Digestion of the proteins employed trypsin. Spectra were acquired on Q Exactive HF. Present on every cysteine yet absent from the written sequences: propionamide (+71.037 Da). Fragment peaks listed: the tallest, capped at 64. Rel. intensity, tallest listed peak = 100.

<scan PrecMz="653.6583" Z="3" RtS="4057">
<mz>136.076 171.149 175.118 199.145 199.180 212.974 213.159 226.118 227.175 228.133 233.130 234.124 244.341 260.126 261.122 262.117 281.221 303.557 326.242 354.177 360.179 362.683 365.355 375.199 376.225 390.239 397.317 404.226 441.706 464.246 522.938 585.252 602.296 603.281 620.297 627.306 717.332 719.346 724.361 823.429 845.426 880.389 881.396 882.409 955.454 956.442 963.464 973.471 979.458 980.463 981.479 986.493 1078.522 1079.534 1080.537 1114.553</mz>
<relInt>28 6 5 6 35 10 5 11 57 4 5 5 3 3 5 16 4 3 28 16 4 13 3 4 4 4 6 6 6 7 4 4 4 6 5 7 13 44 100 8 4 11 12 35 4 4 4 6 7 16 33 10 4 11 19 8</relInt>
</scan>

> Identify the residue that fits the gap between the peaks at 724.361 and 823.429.
Peak-to-peak difference 99.068; matches valine (V), residue mass 99.068.

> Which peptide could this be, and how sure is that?
FNLSGTPQQYVPYSTTR (confident)

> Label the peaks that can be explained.
  175.118 y1
  464.246 y4
  627.306 y5
  724.361 y6
  362.683 y6++
  823.429 y7
  986.493 y8
  1114.553 y9
  262.117 b2
  375.199 b3
  620.297 b6
  973.471 b9
  602.296 b6-H2O
  603.281 b6-NH3
  955.454 b9-H2O
  956.442 b9-NH3
  234.124 a2
  354.177 internal-PQQ
  136.076 Y immonium

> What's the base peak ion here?
m/z 724.361 is labelled y6, which refers to the last 6 residues (PYSTTR), charge 1+.